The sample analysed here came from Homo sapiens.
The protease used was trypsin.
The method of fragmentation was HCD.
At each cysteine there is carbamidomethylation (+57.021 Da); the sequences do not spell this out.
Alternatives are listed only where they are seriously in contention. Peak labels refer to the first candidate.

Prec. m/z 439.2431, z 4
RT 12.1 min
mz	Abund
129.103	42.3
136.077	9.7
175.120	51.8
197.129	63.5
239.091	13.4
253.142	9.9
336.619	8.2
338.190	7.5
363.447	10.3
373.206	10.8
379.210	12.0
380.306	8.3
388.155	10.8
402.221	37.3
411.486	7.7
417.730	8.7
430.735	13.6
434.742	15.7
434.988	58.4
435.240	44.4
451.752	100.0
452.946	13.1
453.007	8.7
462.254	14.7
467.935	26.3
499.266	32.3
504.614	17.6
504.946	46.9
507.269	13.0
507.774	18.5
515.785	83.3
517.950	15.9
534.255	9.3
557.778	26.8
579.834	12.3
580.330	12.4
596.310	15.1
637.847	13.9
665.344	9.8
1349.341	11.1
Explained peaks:
| m/z | ion |
|---|---|
| 175.120 | y1 |
| 402.221 | y6 2+ |
| 451.752 | y7 2+ |
| 515.785 | y8 2+ |
| 579.834 | y9 2+ |
| 467.935 | y11 3+ |
| 411.486 | y13 4+ |
| 596.310 | b5 |
| 507.269 | y8-NH3 2+ |
| 417.730 | b7-H2O 2+ |
| 197.129 | a2 |
| 434.742 | precursor-H2O 4+ |
| 434.988 | precursor-NH3 4+ |
| 136.077 | immonium Y |
| 435.240 | precursor-NH3 4+ iso1 |
| 580.330 | y9 2+ iso1 |
Match: [Gln->pyro-Glu]-QLQKDKQVYRATHR (confidence 90%)
PTMs: cyclisation to pyroglutamate on the N-terminus | Chemical formula: C76H124N26O22 | Precursor error: +2.8 ppm | Matched intensity: 59% | Protein match: Guanine nucleotide-binding protein G(s) subunit alpha isoforms short (GNAS, P63092) | Location: 29-42 | Neutral mass: 1752.943 Da | Residues whose order the peaks leave open: L2-Q3, K4-D5, Y9-H13